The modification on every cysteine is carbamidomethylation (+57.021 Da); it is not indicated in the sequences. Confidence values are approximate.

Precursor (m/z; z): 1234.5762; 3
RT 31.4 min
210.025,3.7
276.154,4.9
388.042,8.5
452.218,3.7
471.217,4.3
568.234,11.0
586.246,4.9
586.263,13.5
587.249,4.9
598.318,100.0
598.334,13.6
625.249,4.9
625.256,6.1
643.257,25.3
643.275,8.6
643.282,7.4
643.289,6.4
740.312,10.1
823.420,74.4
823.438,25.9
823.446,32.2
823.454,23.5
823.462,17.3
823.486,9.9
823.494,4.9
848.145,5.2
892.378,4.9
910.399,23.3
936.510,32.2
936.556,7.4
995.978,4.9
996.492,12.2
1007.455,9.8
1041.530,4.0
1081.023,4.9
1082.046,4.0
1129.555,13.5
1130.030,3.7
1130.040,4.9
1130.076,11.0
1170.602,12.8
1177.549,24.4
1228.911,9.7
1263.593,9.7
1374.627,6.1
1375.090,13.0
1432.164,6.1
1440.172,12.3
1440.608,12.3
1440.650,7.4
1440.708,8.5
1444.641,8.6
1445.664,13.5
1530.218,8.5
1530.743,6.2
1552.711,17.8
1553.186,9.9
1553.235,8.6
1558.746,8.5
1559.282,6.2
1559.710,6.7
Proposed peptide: TGDSGPAGPP(ox)GPP(ox)GPP(ox)GPP(ox)GPPSGGYDFSFLPQPPQEK [0.35]; something unlisted [0.65]
Measured neutral mass: 3700.707 Da
Explained peaks: y2 276.15, internal PPQE 452.22, b7-18 568.23, b7 586.25, y5 598.32, b8-18 625.26, b8 643.28, b9 740.31, y7 823.44, b11-18 892.38, b11 910.40, y8 936.51, y18(2+) 995.98, b12 1007.46, y20(2+) 1081.02, y21(2+) 1129.56, y10 1170.60, parent-17(3+) 1228.91, b17 1444.64, y30(2+) 1530.22, y31(2+) 1558.75

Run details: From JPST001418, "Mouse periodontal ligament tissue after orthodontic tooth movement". The sample was taken from Mus musculus. Sample conditions: strain: C57BL/6J; material: periodontal ligament, distal side (tension); treatment: orthodontic tooth movement (Ni-Ti coil spring, 25 gf); time: 14 days. Digestion: trypsin. Spectra were acquired on TripleTOF 5600.